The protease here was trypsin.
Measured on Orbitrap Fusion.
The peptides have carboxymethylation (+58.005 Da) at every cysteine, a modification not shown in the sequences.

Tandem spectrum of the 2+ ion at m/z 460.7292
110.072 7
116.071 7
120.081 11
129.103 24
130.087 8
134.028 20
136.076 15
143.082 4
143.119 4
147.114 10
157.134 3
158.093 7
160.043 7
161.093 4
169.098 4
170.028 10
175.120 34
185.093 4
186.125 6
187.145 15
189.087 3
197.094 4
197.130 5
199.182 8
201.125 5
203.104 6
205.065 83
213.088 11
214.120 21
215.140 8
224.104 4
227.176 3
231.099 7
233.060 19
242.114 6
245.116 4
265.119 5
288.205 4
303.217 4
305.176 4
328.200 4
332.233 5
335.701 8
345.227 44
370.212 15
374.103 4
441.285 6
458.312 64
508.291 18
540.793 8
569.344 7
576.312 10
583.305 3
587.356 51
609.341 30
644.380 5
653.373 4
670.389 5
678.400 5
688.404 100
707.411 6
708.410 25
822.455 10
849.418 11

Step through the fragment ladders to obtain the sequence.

The precursor ion (m/z 460.7292, charge 2+) has a neutral mass of 919.444 Da.

Reading the y ions from the C-terminus, with water plus a proton (19.018) as the start:
y1 175.120: +156.102 = R
y2 288.205: +113.085 = L/I
y3 345.227: +57.022 = G
y4 458.312: +113.085 = L/I
y5 587.356: +129.044 = E
y6 688.404: +101.048 = T
y7 849.418: +161.014 = C(+58.01)
Step from the last y ion to MH+: 71.03 = A

The matching peptide is ACTELGIR; 919.443 Da is its calculated mass. Caveat: nothing in these steps tells L from I.

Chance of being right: 0.99
Labelled peaks:
y_1-NH3	158.093
y_1	175.120
int(TE-CO)	203.104
a_2	205.065
int(TE-H2O)	213.088
int(TE)	231.099
b_2	233.060
y_2	288.205
y_3-NH3	328.200
y_6-H2O++	335.701
y_3	345.227
y_4-NH3	441.285
y_4	458.312
y_5-H2O	569.344
y_5	587.356
y_6-H2O	670.389
y_6	688.404
y_7	849.418
Further peaks fit a co-eluting peptide: VNVTGIYR (2+, m/z 461.26): b_2 214.120, y_4 508.291, y_5 609.341, y_6 708.410, y_7 822.455